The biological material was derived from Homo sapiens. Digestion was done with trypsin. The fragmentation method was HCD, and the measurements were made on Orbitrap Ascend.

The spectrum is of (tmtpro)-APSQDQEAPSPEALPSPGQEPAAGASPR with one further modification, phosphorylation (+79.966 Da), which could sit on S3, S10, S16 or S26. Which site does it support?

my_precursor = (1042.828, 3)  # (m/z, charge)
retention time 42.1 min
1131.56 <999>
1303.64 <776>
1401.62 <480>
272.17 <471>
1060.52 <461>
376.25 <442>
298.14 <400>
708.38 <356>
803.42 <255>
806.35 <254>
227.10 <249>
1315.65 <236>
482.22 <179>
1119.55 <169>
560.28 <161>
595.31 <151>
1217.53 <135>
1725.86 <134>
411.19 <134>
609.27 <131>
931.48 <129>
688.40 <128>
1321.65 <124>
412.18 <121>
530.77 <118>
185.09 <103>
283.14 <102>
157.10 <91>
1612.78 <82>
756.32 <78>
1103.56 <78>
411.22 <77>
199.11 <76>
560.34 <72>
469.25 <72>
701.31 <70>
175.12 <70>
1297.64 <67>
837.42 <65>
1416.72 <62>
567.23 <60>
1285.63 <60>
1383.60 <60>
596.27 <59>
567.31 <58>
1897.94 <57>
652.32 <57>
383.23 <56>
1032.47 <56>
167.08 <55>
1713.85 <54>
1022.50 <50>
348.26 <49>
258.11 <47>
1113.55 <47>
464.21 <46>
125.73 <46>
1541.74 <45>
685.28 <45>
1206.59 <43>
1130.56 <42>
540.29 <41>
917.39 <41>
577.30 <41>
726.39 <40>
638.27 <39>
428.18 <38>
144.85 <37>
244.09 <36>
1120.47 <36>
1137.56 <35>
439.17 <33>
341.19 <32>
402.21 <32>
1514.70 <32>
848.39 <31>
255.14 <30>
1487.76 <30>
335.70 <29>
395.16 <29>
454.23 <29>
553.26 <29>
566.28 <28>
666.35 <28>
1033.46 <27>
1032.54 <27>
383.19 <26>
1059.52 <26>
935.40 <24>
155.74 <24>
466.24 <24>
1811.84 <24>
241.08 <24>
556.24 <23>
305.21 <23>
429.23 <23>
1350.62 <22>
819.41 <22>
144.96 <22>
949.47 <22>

y(12)^2+ at 609.27, y(8) at 806.35 and y(12) at 1217.53 can be matched with the modification on S26, but not with it on S16. The ions y(8) at 806.35, b(10) at 1315.65 and y(14) at 1401.62 fit S26 and not S10. The ions b(7) at 1060.52, b(8) at 1131.56 and y(14) at 1401.62 fit S26 and not S3. The answer is S26, corresponding to (tmtpro)-APSQDQEAPSPEALPSPGQEPAAGAS(ph)PR.

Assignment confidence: very high, 99%
Peak annotations:
- int PS-28, 157.10
- int PS-18, 167.08
- y(1), 175.12
- int PS, 185.09
- int PE-28, 199.11
- int PE, 227.10
- int QD, 244.09
- y(2)-17, 255.14
- int QE, 258.11
- y(2), 272.17
- int PGQ, 283.14
- int EAP, 298.14
- intact tag, 305.21
- y(3)-98, 341.19
- a(1), 348.26
- b(1), 376.25
- int PSPE, 411.19
- int PEAL, 411.22
- int PGQE, 412.18
- int PSQD, 428.18
- y(3), 439.17
- y(5)-98, 469.25
- int PSPEA, 482.22
- y(6)-98, 540.29
- int PSQDQ, 556.24
- y(12)-98^2+, 560.28
- b(3), 560.34
- y(5), 567.23
- int PSPEAL, 595.31
- int PSPGQE, 596.27
- y(12)^2+, 609.27
- y(6), 638.27
- y(14)-98^2+, 652.32
- int PSQDQE, 685.28
- b(4), 688.40
- y(14)^2+, 701.31
- y(8)-98, 708.38
- b(5), 803.42
- y(8), 806.35
- y(9)-98, 837.42
- y(9)-18, 917.39
- b(6), 931.48
- y(9), 935.40
- y(20)-98^2+, 949.47
- y(11)-98, 1022.50
- b(7), 1060.52
- a(8), 1103.56
- b(8)-18, 1113.55
- y(12)-98, 1119.55
- y(11), 1120.47
- b(8), 1131.56
- y(13)-98, 1206.59
- y(12), 1217.53
- b(10)-18, 1297.64
- y(14)-98, 1303.64
- b(10), 1315.65
- y(14)-18, 1383.60
- y(14), 1401.62
- y(15)-98, 1416.72
- y(16)-98, 1487.76
- y(15), 1514.70
- b(12), 1541.74
- b(13), 1612.78
- y(18)-98, 1713.85
- b(14), 1725.86
- y(18), 1811.84
- y(20)-98, 1897.94